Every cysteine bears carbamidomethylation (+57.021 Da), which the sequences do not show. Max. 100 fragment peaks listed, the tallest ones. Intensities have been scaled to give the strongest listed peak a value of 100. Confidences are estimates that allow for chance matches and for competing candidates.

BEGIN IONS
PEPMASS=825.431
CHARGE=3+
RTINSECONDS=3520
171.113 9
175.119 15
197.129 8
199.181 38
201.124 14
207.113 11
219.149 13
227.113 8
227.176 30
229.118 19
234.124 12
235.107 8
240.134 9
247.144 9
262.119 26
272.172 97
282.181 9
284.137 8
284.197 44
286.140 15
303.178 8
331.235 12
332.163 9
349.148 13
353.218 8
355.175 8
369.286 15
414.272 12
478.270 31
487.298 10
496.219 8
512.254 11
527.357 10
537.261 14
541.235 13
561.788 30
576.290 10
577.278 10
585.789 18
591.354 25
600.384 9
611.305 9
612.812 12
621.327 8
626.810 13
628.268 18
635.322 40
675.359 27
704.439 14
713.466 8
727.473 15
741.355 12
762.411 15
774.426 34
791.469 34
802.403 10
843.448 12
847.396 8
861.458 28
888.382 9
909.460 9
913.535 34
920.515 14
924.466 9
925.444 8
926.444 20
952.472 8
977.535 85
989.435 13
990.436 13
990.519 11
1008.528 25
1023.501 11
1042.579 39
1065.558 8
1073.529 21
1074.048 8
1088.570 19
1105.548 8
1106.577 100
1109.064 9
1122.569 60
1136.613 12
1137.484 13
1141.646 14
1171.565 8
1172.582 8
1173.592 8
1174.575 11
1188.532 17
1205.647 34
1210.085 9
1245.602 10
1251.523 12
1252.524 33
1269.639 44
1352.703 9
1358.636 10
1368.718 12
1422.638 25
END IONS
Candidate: VPHNLNVSFNFVEGESLIM(+15.99)AIK, probability 0.99
Molecular formula: C112H176N28O33S; Monoisotopic mass: 2473.2675 Da; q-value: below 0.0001; Organism: Cupriavidus necator; Neutral mass: 2473.271 Da; Stretches of unproven order: V1-P2, H3-N6, A20-K22
Peak labels: b_2 at 197.129, internal VEG at 286.140, y_3 at 331.235, internal IM(+15.99)A at 332.163, internal SFN at 349.148, y_4-CH4SO at 414.272, y_4 at 478.270, internal SFNF at 496.219, y_5-CH4SO at 527.357, b_10^2+ at 561.788, internal PHNLN at 576.290, y_5 at 591.354, b_11-NH3^2+ at 626.810, b_11^2+ at 635.322, b_6 at 675.359, y_6 at 704.439, y_7-CH4SO at 727.473, b_7 at 774.426, y_7 at 791.469, b_8-H2O at 843.448, b_8 at 861.458, y_9-CH4SO at 913.535, y_8 at 920.515, y_9 at 977.535, b_9-H2O at 990.519, b_9 at 1008.528, y_10-CH4SO at 1042.579, y_10-H2O at 1088.570, b_10-NH3 at 1105.548, y_10 at 1106.577, b_10 at 1122.569, y_11-CH4SO at 1141.646, y_11 at 1205.647, b_11 at 1269.639, y_12 at 1352.703, b_12 at 1368.718
Likely interfering peptide: LLGIDFTM(+15.99)LSGEAGHA/2 at m/z 824.41, with y_2 at 227.113, b_2 at 227.176, y_3 at 284.137, b_3 at 284.197, y_4 at 355.175, y_6 at 541.235, y_7 at 628.268, y_8 at 741.355, y_9 at 888.382, y_10 at 989.435

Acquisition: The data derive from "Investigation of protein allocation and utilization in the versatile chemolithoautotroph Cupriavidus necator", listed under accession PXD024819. The specimen is from Cupriavidus necator H16. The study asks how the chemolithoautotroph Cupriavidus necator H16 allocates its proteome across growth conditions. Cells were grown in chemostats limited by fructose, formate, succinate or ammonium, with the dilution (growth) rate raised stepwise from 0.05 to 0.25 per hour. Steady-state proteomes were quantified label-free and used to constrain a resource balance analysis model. The sample: strain: H16 (DSM 428); genome: GCA_000009285.2; material: whole cells; setting: chemostat steady state; medium: minimal medium, ammonium limitation (fructose carbon source); dilution rate: 0.20 per hour. Digestion was done with trypsin. Fragmentation by HCD; spectra measured on Q Exactive HF.